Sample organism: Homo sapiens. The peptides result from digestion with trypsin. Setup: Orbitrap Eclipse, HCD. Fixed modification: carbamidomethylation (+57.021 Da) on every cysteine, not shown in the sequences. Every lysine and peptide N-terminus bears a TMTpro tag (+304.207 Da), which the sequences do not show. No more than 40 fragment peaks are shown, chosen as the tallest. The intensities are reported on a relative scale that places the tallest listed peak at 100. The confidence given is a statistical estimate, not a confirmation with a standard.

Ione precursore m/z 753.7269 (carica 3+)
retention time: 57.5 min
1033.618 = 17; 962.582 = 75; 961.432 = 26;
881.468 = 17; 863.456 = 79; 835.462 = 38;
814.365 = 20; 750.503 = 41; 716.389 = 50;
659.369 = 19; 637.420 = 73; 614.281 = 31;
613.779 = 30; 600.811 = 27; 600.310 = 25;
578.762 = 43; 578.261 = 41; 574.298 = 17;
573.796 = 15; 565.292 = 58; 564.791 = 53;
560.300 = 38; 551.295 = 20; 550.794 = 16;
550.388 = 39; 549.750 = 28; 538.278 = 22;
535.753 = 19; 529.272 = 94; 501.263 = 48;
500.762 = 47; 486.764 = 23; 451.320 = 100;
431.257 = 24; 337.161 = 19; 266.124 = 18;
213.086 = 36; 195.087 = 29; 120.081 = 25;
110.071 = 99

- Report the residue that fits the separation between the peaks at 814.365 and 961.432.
  The separation is 147.067, consistent with phenylalanine (F) at residue mass 147.068.

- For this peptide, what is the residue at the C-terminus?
  Lysine [K].

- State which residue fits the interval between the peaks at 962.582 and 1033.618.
  Gap 71.036: alanine (A), residue mass 71.037.

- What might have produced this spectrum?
  GS[+79.9663]EVGFHGAAPDISVK
Est. probability: 99%
Other possibilities: nothing close

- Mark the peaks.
  - y1, 451.320
- y2, 550.388
- y3, 637.420
- y4, 750.503
- y6, 962.582
- y7, 1033.618
- b5, 814.365
- b6, 961.432
- b7(2+), 549.750
- b8(2+), 578.261
- b9(2+), 613.779
- b2-98, 431.257
- b3-98, 560.300
- b4-98, 659.369
- b5-98, 716.389
- b6-98, 863.456
- b7-98(2+), 500.762
- b8-98(2+), 529.272
- b9-98(2+), 564.791
- b10-98(2+), 600.310
- int. HG, 195.087
- int. PD, 213.086
- int. HGA, 266.124
- int. HGAA, 337.161
- imm(H), 110.071
- imm(F), 120.081
- b7-98(2+)+i, 501.263
- b9-98(2+)+i, 565.292
- b8(2+)+i, 578.762
- b10-98(2+)+i, 600.811
- b9(2+)+i, 614.281